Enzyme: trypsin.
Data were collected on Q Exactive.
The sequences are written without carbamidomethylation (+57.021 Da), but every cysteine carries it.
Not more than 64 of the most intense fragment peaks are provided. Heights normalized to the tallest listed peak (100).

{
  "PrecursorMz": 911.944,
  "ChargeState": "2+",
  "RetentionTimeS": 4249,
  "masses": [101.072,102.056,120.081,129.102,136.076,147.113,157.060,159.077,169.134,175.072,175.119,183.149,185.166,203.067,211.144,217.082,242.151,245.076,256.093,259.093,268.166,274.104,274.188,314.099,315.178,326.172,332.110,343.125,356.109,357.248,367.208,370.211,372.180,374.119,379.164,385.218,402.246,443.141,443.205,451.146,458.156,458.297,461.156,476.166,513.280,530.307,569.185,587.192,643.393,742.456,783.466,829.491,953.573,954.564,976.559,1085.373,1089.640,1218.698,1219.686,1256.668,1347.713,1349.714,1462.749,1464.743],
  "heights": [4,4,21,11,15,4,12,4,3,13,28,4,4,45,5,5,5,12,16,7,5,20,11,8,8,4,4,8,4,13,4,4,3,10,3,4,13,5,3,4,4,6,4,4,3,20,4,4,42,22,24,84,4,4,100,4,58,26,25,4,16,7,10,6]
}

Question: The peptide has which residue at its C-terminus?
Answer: The residue is arginine (R).

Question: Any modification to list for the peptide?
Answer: No.

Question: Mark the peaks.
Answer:
  175.12 y(1)
  274.19 y(2)
  402.25 y(3)
  530.31 y(4)
  643.39 y(5)
  742.46 y(6)
  829.49 y(7)
  976.56 y(8)
  1089.64 y(9)
  1218.70 y(10)
  1347.71 y(11)
  1462.75 y(12)
  203.07 b(2)
  274.10 b(3)
  476.17 b(5)
  385.22 y(3)-17
  513.28 y(4)-17
  256.09 b(3)-18
  343.13 b(4)-18
  458.16 b(5)-18
  587.19 b(6)-18
  175.07 a(2)
  159.08 internal AS
  217.08 internal DE-28
  242.15 internal LQ
  245.08 internal DE
  259.09 internal EE
  314.10 internal SDE-18
  332.11 internal SDE
  356.11 internal DEE-18
  370.21 internal LQQ
  372.18 internal EEL
  374.12 internal DEE
  101.07 imm Q
  102.06 imm E
  120.08 imm F

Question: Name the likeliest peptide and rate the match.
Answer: SDASDEELFSVLQQVR [0.99]

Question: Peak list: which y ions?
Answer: y1, y2, y3, y4, y5, y6, y7, y8, y9, y10, y11 and y12.